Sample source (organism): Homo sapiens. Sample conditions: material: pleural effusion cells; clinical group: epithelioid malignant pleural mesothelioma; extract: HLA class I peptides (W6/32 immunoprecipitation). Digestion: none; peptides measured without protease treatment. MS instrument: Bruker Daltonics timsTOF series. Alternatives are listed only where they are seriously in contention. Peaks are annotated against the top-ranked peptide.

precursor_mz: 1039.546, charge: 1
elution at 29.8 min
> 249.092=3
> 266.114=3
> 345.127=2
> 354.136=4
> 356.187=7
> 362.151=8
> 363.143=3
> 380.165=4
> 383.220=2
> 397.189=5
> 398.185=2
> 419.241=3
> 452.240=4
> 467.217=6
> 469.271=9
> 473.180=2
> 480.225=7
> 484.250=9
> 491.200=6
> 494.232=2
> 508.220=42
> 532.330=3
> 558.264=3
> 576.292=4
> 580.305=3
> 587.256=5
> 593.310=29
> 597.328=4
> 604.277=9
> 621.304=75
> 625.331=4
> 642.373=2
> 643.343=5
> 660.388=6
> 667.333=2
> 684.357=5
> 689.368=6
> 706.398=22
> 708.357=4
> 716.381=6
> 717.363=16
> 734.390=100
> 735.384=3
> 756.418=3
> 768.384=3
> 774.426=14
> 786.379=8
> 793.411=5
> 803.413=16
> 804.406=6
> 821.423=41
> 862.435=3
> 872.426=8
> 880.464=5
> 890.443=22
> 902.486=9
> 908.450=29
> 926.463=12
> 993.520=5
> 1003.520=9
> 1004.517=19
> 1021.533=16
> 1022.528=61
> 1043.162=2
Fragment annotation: 419.241: y4, 532.330: y5, 660.388: y6, 774.426: y7, 902.486: y8, 380.165: b3, 508.220: b4, 621.304: b5, 734.390: b6, 821.423: b7, 908.450: b8, 642.373: y6-H2O, 756.418: y7-H2O, 491.200: b4-NH3, 604.277: b5-NH3, 716.381: b6-H2O, 717.363: b6-NH3, 803.413: b7-H2O, 890.443: b8-H2O, 480.225: a4, 593.310: a5, 706.398: a6, 880.464: a8, 1021.533: precursor-H2O, 1022.528: precursor-NH3, 356.187: int. NQL, 469.271: int. NQLL, 484.250: int. QNQL, 735.384: b6 isotope, 804.406: b7-H2O isotope
Leading candidate: HQNQLLSSL
Confidence in the match: very strong
Chemical formula: C44H74N14O15
Intensity explained: 78%
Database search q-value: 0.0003
Protein match: mRNA decay activator protein ZFP36L1 (ZFP36L1, Q07352)
Location: 63-71
Organism: Homo sapiens
Precursor neutral mass: 1038.539 Da
Stretches of unproven order: none